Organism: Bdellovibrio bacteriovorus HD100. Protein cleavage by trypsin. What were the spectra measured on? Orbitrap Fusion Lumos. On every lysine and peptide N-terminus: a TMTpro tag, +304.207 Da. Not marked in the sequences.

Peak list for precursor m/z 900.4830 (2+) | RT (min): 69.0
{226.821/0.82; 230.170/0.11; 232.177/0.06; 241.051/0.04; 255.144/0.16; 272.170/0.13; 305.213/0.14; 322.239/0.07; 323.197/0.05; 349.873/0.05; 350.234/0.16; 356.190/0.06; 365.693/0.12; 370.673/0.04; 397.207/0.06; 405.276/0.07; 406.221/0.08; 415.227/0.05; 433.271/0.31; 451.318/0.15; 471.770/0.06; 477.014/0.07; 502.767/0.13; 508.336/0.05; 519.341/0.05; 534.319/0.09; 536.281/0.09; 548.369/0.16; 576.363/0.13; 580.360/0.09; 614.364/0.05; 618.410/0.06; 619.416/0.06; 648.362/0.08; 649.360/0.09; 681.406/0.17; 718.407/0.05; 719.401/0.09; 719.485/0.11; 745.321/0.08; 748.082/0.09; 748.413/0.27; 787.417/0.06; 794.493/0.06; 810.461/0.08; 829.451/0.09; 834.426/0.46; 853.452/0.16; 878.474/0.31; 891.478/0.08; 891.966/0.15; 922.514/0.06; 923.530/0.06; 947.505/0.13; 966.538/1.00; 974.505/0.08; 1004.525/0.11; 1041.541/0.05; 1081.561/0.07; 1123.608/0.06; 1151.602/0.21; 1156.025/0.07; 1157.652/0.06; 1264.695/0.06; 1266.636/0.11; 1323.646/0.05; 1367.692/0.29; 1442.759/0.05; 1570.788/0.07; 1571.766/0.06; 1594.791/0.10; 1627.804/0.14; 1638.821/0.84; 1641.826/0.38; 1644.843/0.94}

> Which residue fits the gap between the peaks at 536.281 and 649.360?
Difference 113.079, in line with leucine or isoleucine (L/I) (residue mass 113.084).

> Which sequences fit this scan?
1. QTNADIGFIYTPR (confident, 99%)

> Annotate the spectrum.
966.54: y8
834.43: b5
433.27: b1
1367.69: y12
1151.60: b8
255.14: y2-NH3
853.45: y7
891.97: precursor-NH3^2
305.21: tag ion
272.17: y2
947.51: b6
1004.53: b7
1266.64: y11
536.28: y4
649.36: y5
719.40: b4
534.32: b2
891.48: precursor-H2O^2
648.36: b3
405.28: a1
1081.56: y9
1123.61: a8
1264.70: b9
356.19: y3-NH3